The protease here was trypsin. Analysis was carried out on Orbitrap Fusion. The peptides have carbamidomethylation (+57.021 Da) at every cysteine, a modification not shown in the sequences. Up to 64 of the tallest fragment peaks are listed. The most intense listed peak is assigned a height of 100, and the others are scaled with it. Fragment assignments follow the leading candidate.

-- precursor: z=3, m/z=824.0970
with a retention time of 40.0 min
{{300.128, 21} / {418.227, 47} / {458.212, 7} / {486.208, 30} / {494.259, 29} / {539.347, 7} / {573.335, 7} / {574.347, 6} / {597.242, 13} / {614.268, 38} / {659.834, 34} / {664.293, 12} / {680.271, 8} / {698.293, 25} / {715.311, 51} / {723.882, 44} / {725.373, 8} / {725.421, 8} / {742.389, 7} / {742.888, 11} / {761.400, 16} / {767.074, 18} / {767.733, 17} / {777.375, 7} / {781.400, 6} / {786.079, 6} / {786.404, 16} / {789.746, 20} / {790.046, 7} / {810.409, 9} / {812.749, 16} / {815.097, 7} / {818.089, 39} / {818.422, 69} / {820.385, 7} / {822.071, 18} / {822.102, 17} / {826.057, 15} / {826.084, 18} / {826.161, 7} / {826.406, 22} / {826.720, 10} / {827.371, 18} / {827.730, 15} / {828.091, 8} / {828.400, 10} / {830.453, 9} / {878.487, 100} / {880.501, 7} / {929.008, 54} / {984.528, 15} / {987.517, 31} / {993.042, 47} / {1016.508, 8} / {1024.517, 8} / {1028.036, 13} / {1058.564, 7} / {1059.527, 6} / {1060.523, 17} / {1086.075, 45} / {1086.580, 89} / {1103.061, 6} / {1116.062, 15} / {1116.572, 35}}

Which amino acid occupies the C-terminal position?
Lysine, K.

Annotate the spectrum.
418.227: y4 | 664.293: y6 +MD | 777.375: y7 +L | 987.517: y9 +PI | 494.259: y9(2+) | 659.834: y12(2+) +PYA | 723.882: y13(2+) +K | 878.487: y16(2+) +PVI | 929.008: y17(2+) +T | 993.042: y18(2+) +Q | 1086.075: y19(2+) +W | 767.074: y20(3+) +Q | 786.079: y21(3+) +G | 300.128: b3 +NGQ | 486.208: b4 +W | 614.268: b5 +Q | 715.311: b6 +T | 1024.517: b9 +PVI | 742.389: b13(2+) | 984.528: y18-17(2+) | 597.242: b5-17 | 698.293: b6-17 | 458.212: a4 | 818.089: precursor-18(3+) | 818.422: precursor-17(3+) | 742.888: b13(2+) 13C | 1086.580: y19(2+) 13C

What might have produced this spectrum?
NGQWQTPVIKPYAPILMDPSSK (99%)